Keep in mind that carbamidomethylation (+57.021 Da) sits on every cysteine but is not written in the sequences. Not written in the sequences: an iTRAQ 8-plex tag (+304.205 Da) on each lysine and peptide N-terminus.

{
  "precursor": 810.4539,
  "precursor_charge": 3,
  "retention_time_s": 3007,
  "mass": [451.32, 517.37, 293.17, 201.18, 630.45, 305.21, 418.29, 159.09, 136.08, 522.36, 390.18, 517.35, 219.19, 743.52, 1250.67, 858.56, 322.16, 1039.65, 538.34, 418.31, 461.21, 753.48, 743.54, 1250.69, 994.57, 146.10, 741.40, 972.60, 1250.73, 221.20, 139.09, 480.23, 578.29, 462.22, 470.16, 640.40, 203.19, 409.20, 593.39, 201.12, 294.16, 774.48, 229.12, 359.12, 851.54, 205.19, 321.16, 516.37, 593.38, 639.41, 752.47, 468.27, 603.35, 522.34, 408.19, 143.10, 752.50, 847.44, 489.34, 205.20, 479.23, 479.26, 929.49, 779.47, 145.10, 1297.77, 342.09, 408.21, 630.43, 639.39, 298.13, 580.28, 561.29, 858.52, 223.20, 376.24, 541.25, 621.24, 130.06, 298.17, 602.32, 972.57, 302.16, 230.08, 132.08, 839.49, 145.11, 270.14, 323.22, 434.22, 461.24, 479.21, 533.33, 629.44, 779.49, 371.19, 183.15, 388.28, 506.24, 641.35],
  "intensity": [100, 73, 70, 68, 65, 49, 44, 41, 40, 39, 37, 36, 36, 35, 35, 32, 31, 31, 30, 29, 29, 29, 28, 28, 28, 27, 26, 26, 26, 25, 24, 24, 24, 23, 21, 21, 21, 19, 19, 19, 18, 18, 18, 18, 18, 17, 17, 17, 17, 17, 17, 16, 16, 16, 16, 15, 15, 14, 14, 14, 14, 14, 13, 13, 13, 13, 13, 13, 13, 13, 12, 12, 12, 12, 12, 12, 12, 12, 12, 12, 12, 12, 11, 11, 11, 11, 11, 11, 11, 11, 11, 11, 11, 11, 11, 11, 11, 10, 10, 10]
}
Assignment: LVILDNYDLASEWAAK (prob. 99%)
Elemental formula: C98[13C]14H177N25[15N]2O32 | Mass error: -2.7 ppm | Bonds covered: 11 of 15 | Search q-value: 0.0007 | Organism: Felis catus | Measured neutral mass: 2428.340 Da | Order not shown by the fragments: Y7-D8, L9-E12
Ion assignments:
136.08 → imm Y
159.09 → imm W
305.21 → intact tag
418.29 → b1
451.32 → y1
517.37 → b2
522.36 → y2
593.39 → y3
630.45 → b3
743.54 → b4
779.47 → y4
858.56 → b5
972.60 → b6
1250.69 → b8

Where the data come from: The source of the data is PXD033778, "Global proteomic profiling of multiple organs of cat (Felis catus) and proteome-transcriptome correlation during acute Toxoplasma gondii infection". The sample comes from Felis catus. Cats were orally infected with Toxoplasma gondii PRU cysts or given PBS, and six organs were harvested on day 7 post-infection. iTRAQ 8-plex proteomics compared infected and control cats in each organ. Recorded for this sample: time: 7 days post-infection. Protein digestion was performed with trypsin. Instrument = TripleTOF 5600.